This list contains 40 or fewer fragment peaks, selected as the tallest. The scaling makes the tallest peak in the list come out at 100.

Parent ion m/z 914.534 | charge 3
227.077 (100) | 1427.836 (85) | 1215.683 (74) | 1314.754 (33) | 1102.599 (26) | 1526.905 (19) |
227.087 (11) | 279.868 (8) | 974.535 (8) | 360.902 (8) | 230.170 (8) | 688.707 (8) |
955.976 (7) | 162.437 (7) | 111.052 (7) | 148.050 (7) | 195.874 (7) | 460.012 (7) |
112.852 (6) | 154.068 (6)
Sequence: [TMTpro]-SK[TMTpro]EFDVLVIGAGPGGYIAAIR - 90%
PTMs: a TMTpro tag on the N-terminus and a TMTpro tag on K2
Molecular formula: C114[13C]14H207N27[15N]4O34
Matched intensity: 56%
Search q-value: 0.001
Observed mass: 2740.580 Da
Residues the ladder does not order: S1-D5, G10-A11, G12-R21
Interpreted peaks:
| m/z | ion |
|---|---|
| 1427.836 | b7 |
| 1215.683 | b5 |
| 1314.754 | b6 |
| 1102.599 | y12 |
| 1526.905 | b8 |
| 974.535 | y10 |

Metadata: Peptides were generated by digestion with trypsin. These spectra were measured on Orbitrap Exploris 480. Processing: isotope clusters collapsed and converted to charge 1; other peaks left as measured.